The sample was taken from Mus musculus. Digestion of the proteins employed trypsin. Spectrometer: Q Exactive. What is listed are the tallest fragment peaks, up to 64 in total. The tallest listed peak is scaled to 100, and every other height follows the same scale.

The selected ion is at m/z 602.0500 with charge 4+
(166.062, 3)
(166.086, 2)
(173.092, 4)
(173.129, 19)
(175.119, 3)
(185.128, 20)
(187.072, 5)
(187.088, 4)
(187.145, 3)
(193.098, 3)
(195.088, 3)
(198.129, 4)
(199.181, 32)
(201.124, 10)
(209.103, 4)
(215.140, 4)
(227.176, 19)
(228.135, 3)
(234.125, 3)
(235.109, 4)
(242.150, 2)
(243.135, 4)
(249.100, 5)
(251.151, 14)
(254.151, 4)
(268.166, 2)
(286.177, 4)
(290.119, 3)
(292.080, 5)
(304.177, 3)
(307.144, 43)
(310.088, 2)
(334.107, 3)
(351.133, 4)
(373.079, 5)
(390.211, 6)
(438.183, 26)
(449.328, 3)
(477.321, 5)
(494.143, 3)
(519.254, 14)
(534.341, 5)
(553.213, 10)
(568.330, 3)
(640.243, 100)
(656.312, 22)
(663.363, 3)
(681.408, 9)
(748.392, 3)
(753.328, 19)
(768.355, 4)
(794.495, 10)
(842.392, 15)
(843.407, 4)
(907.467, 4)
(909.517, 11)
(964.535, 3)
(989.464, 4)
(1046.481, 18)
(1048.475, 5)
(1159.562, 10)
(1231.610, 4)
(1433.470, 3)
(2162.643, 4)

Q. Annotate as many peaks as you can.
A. 307.144 [y2 +C[Carbamidomethyl]K], 438.183 [y3 +M], 553.213 [y4 +D], 640.243 [y5 +S], 753.328 [y6 +L], 227.176 [b2 +II], 477.321 [b4 +IH], 534.341 [b5 +G], 681.408 [b6 +F], 794.495 [b7 +I], 909.517 [b8 +D], 290.119 [y2-NH3], 199.181 [a2], 173.129 [int. LS-CO], 187.072 [int. GE], 195.088 [int. HG], 201.124 [int. LS], 251.151 [int. IH], 292.080 [int. MC[Carbamidomethyl]], 334.107 [int. SDM]

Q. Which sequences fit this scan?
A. IIIHGFIDKGEENWLSDMC[Carbamidomethyl]K (prob. 0.90)

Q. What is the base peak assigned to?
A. The ion y5 gives the peak at m/z 640.243; it corresponds to the last 5 residues (SDMCK), charge 1+.

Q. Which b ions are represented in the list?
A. b2, b4, b5, b6, b7 and b8.

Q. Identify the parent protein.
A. Pancreatic triacylglycerol lipase (Pnlip, Q6P8U6), residues 89 to 108; the same sequence is also encoded elsewhere (other genes: 1).